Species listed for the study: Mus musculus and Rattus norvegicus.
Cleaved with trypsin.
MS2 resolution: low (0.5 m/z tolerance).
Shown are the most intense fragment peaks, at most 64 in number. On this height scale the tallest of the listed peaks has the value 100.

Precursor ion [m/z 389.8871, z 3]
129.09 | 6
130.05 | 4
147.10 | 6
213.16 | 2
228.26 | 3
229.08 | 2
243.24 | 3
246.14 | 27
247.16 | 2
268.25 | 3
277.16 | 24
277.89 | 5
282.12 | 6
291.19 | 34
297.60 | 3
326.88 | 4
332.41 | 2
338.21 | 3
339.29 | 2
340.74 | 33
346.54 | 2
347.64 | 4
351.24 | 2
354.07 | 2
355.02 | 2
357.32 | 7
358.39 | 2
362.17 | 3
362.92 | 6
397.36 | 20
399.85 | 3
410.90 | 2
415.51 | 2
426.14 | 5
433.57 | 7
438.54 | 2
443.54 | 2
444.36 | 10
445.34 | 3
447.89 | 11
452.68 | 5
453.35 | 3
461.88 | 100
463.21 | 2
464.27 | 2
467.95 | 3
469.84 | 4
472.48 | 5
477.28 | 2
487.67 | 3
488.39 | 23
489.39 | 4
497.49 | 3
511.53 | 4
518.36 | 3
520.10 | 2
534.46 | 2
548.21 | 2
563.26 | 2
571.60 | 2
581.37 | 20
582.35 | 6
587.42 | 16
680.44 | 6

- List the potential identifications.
  REASHVLEVK
Match probability: 99%

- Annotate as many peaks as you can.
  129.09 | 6 [unassigned]
130.05 | 4 [unassigned]
147.10 | 6 [y1]
213.16 | 2 [unassigned]
228.26 | 3 [unassigned]
229.08 | 2 [unassigned]
243.24 | 3 [unassigned]
246.14 | 27 [y2]
247.16 | 2 [unassigned]
268.25 | 3 [b2-H2O]
277.16 | 24 [unassigned]
277.89 | 5 [unassigned]
282.12 | 6 [unassigned]
291.19 | 34 [b5²⁺]
297.60 | 3 [unassigned]
326.88 | 4 [unassigned]
332.41 | 2 [unassigned]
338.21 | 3 [unassigned]
339.29 | 2 [unassigned]
340.74 | 33 [b6²⁺]
346.54 | 2 [unassigned]
347.64 | 4 [unassigned]
351.24 | 2 [unassigned]
354.07 | 2 [unassigned]
355.02 | 2 [unassigned]
357.32 | 7 [unassigned]
358.39 | 2 [unassigned]
362.17 | 3 [unassigned]
362.92 | 6 [unassigned]
397.36 | 20 [b7²⁺ or y7-H2O²⁺]
399.85 | 3 [unassigned]
410.90 | 2 [unassigned]
415.51 | 2 [unassigned]
426.14 | 5 [unassigned]
433.57 | 7 [unassigned]
438.54 | 2 [unassigned]
443.54 | 2 [unassigned]
444.36 | 10 [b4]
445.34 | 3 [b4 M+1]
447.89 | 11 [unassigned]
452.68 | 5 [unassigned]
453.35 | 3 [unassigned]
461.88 | 100 [b8²⁺]
463.21 | 2 [unassigned]
464.27 | 2 [unassigned]
467.95 | 3 [unassigned]
469.84 | 4 [unassigned]
472.48 | 5 [unassigned]
477.28 | 2 [unassigned]
487.67 | 3 [unassigned]
488.39 | 23 [y4]
489.39 | 4 [y4 M+1]
497.49 | 3 [unassigned]
511.53 | 4 [unassigned]
518.36 | 3 [unassigned]
520.10 | 2 [unassigned]
534.46 | 2 [unassigned]
548.21 | 2 [unassigned]
563.26 | 2 [unassigned]
571.60 | 2 [unassigned]
581.37 | 20 [b5]
582.35 | 6 [b5 M+1]
587.42 | 16 [y5]
680.44 | 6 [b6]

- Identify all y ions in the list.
  y1, y2, y4 and y5.

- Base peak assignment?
  That peak, m/z 461.88, is b8²⁺: the first 8 residues (REASHVLE), charge 2+.

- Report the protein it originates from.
  Serine/threonine-protein kinase MRCK beta (Cdc42bpb, Q7TT50, Mus musculus), residues 704 to 713 (other genes whose proteins hold it: 1).